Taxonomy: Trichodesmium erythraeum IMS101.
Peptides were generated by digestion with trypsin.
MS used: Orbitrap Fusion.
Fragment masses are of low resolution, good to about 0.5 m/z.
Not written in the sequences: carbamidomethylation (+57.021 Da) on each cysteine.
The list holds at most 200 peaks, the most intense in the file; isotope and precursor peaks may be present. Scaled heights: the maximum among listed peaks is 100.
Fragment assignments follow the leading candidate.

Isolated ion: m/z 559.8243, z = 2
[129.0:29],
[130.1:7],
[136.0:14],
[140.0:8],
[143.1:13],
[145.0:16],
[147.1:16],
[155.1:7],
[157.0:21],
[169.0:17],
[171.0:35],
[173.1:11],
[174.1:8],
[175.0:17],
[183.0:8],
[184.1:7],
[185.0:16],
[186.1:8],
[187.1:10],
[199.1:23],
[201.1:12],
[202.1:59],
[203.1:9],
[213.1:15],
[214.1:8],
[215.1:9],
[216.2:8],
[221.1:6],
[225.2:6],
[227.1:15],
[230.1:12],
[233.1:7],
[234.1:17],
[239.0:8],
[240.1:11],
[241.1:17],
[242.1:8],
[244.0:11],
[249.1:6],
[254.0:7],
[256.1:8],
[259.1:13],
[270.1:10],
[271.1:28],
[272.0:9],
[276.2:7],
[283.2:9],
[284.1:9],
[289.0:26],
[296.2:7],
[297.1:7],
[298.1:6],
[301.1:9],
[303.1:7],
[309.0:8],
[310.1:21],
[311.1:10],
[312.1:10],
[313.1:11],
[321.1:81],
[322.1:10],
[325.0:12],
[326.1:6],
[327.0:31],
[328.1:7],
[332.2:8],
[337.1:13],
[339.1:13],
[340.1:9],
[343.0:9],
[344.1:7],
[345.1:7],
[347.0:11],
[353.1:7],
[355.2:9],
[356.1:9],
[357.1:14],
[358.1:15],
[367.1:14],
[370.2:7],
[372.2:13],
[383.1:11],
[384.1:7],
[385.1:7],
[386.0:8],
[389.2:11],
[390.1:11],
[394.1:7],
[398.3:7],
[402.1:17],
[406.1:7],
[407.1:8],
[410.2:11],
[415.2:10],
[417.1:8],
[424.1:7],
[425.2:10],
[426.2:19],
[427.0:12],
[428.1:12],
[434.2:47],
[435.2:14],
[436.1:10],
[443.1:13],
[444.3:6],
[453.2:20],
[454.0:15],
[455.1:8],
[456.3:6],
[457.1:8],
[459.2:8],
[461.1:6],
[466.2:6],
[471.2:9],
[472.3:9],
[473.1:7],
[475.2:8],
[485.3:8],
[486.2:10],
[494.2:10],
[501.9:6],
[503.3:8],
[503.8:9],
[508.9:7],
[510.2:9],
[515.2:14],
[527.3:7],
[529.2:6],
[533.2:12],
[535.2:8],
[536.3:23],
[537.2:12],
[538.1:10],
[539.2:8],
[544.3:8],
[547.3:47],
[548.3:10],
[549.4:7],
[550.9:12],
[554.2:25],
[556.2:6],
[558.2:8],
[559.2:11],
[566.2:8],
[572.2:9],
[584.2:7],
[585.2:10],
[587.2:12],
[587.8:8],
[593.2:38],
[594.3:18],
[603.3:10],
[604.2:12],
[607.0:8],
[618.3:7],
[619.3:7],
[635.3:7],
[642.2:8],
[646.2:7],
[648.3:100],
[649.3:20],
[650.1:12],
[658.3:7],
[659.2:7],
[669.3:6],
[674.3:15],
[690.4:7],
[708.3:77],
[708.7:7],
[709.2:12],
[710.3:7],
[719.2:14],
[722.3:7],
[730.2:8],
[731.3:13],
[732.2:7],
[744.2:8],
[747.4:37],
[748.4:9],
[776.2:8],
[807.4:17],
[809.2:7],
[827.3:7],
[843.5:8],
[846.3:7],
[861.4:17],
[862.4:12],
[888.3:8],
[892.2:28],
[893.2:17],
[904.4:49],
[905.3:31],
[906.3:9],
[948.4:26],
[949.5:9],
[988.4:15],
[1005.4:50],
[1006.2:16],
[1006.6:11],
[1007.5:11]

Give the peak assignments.
mz,ion
147.1,y1
234.1,y2
321.1,y3
434.2,y4
547.3,y5
648.3,y6
747.4,y7
861.4,y8
948.4,y9
1005.4,y10
171.0,b2
372.2,b4
471.2,b5
572.2,b6
129.0,y1-H2O
303.1,y3-H2O
417.1,y4-NH3
240.1,b3-H2O
355.2,b4-NH3
453.2,b5-H2O
143.1,a2
230.1,a3
544.3,a6
550.9,parent-H2O 2+
435.2,y4 isotope
548.3,y5 isotope
649.3,y6 isotope
748.4,y7 isotope
862.4,y8 isotope
949.5,y9 isotope

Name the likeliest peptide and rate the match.
LGSNVTIISSK (prob. 0.99)

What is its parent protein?
Pyridine nucleotide-disulphide oxidoreductase dimerisation region (Tery_3348, Q10Z74), residues 191 to 201.